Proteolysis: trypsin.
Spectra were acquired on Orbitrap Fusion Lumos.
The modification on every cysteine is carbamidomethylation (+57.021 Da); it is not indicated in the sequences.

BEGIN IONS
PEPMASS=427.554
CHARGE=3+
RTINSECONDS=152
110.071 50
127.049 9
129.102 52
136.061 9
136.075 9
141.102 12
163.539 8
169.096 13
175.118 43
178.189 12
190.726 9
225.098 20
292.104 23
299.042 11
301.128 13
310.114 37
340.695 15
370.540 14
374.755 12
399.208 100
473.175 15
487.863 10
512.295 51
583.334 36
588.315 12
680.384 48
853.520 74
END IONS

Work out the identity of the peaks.
ion	m/z
y3	399.21
y4	512.30
H immonium	110.07
y6	680.38
y1	175.12
b3	310.11
y5	583.33
b3-H2O	292.10
SH internal	225.10
b4	473.18
y6²⁺	340.70
PA internal	169.10
HY internal	301.13
PA-CO internal	141.10
Y immonium	136.08

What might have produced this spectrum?
GDHYKPAISHR (99%)

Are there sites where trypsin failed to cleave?
None were missed.

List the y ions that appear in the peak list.
y1, y3, y4, y5 and y6.

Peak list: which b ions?
b3 and b4.

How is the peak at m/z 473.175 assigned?
The signal at m/z 473.175 is annotated b4: the first 4 residues (GDHY), charge 1+.